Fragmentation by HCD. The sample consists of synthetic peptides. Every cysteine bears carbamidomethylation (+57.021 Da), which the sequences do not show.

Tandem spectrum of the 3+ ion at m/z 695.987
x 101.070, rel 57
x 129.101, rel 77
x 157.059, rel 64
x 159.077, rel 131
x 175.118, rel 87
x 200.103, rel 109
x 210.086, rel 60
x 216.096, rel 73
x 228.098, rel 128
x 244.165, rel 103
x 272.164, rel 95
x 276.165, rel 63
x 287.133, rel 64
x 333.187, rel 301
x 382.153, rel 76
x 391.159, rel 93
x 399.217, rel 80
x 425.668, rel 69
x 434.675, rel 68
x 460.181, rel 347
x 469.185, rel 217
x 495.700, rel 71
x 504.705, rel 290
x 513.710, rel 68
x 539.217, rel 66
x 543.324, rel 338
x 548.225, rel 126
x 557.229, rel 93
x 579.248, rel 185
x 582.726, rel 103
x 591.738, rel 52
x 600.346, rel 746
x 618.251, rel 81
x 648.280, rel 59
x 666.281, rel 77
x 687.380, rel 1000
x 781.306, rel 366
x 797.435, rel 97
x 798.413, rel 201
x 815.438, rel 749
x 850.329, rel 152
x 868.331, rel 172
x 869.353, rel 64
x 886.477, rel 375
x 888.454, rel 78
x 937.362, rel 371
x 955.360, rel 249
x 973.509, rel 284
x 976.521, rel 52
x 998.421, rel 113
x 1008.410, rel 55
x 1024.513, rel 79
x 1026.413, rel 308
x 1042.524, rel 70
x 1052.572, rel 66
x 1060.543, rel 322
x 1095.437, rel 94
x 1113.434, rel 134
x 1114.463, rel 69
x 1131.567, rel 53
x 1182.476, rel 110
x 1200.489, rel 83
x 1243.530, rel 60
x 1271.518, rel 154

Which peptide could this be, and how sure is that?
RYSGDSDSSASSAQSGPLGTR, probability 0.99

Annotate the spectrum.
101.070 -> immonium Q, 159.077 -> int. SA, 175.118 -> y(1), 200.103 -> int. AQ, 216.096 -> int. QS, 272.164 -> y(5)(2+), 276.165 -> y(2), 287.133 -> int. SAQ, 333.187 -> y(3), 382.153 -> b(7)-H2O(2+), 391.159 -> b(7)(2+), 399.217 -> y(8)-H2O(2+), 425.668 -> b(8)-H2O(2+), 434.675 -> b(8)(2+), 469.185 -> b(9)-H2O(2+), 504.705 -> b(10)-H2O(2+), 513.710 -> b(10)(2+), 543.324 -> y(5), 548.225 -> b(11)-H2O(2+), 557.229 -> b(11)(2+), 579.248 -> b(5), 591.738 -> b(12)-H2O(2+), 600.346 -> y(6), 648.280 -> b(6)-H2O, 666.281 -> b(6), 687.380 -> y(7), 781.306 -> b(7), 797.435 -> y(8)-H2O, 798.413 -> y(8)-NH3, 815.438 -> y(8), 850.329 -> b(8)-H2O, 868.331 -> b(8), 886.477 -> y(9), 937.362 -> b(9)-H2O, 955.360 -> b(9), 973.509 -> y(10), 998.421 -> a(10), 1008.410 -> b(10)-H2O, 1026.413 -> b(10), 1042.524 -> y(11)-H2O, 1060.543 -> y(11), 1095.437 -> b(11)-H2O, 1113.434 -> b(11), 1131.567 -> y(12), 1182.476 -> b(12)-H2O, 1200.489 -> b(12), 1271.518 -> b(13)

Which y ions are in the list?
y1, y2, y3, y5, y6, y7, y8, y9, y10, y11 and y12.

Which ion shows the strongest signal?
m/z 687.380: y(7), the last 7 residues (SGPLGTR), charge 1+.

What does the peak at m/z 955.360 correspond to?
That peak, m/z 955.360, is b(9): the first 9 residues (RYSGDSDSS), charge 1+.